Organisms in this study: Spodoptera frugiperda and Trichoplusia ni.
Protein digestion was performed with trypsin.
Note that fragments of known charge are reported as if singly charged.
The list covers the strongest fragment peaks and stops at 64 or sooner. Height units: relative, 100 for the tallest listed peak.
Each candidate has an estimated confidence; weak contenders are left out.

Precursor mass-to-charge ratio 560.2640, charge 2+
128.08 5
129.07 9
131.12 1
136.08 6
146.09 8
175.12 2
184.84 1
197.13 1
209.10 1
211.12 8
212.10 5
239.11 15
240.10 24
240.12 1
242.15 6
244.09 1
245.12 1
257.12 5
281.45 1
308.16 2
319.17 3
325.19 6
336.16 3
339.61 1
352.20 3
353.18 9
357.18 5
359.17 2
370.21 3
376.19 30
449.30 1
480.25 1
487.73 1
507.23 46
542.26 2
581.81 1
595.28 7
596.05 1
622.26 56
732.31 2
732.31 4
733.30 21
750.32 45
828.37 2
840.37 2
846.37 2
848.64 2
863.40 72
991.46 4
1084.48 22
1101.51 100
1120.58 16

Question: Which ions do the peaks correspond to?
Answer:
y1	175.12
b2-H2O	239.11
b2-NH3	240.10
int. QL	242.15
int. QD	244.09
y2-NH3	245.12
b2	257.12
y3	319.17
b3-H2O	352.20
b3-NH3	353.18
int. LQD	357.18
y4-NH3	359.17
b3	370.21
y4	376.19
b4-H2O	480.25
y5	507.23
b5-H2O	595.28
y6	622.26
y7-H2O	732.31
y7-NH3	733.30
y7	750.32
b8-H2O	840.37
y8-NH3	846.37
y8	863.40
y9	991.46

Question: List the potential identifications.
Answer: QQLQDMGGSR
Reliability: near certain, 99%